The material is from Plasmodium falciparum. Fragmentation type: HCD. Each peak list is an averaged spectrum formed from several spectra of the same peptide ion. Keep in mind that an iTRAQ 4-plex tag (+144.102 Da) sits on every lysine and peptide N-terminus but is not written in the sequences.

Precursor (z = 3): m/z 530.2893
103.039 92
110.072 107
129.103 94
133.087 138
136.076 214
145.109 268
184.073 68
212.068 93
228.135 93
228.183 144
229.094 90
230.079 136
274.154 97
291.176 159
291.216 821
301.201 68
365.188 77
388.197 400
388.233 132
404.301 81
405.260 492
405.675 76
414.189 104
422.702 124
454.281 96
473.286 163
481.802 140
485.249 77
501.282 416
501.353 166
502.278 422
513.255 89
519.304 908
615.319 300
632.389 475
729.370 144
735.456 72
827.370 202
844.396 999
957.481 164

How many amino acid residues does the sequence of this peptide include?
11 residues in total.

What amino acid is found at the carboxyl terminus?
Lysine [K].

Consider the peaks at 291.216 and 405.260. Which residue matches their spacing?
Gap of 114.044 observed, consistent with residue mass 114.043 for asparagine (N).

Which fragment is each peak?
291.22 y1+; 405.26 y2+; 519.30 y3+; 632.39 y4+; 274.15 b1+; 388.20 b2+; 501.28 b3+; 729.37 b5+; 844.40 b6+; 957.48 b7+; 388.23 y2-NH3+; 502.28 y3-NH3+; 827.37 b6-NH3+; 473.29 a3+; 228.14 int. NL; 229.09 int. NN; 230.08 int. ND; 145.11 cleaved tag

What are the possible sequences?
#1 ENLNNDLLNNK: 99%